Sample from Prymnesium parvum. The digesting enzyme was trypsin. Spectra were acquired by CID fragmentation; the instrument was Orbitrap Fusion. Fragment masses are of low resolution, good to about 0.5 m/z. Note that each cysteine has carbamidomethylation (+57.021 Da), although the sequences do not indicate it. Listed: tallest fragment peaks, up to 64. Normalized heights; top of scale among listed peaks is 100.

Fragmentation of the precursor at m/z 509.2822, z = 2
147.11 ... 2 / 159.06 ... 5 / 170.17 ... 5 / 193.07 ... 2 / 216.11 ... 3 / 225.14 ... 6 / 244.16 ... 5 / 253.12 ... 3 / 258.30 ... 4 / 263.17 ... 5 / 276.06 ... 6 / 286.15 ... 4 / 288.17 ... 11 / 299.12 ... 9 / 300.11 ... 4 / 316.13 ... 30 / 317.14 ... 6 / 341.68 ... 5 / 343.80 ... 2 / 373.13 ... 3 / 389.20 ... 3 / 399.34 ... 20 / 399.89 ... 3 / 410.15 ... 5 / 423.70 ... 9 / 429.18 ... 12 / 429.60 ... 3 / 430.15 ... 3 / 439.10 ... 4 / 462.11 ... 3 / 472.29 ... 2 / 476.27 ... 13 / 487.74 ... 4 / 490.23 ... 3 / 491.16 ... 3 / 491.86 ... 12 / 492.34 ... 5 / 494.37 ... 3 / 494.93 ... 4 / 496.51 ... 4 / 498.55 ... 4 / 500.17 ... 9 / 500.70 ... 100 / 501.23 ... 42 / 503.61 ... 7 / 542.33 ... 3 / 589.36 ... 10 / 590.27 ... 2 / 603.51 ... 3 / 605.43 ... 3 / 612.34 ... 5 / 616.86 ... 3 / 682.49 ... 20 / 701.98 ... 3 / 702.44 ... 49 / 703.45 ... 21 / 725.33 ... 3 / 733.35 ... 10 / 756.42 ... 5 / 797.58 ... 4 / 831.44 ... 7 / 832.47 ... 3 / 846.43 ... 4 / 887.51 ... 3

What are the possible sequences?
1. WELLSLEK (prob. 99%)

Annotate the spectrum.
ion	m/z
y1	147.11
y2	276.06
y3	389.20
y4	476.27
y5	589.36
y6	702.44
y7	831.44
b2	316.13
b3	429.18
b4	542.33
b2-NH3	299.12
a2	288.17
precursor-H2O^2	500.70
precursor-NH3^2	501.23
y5 iso1	590.27
y6 iso1	703.45
y7 iso1	832.47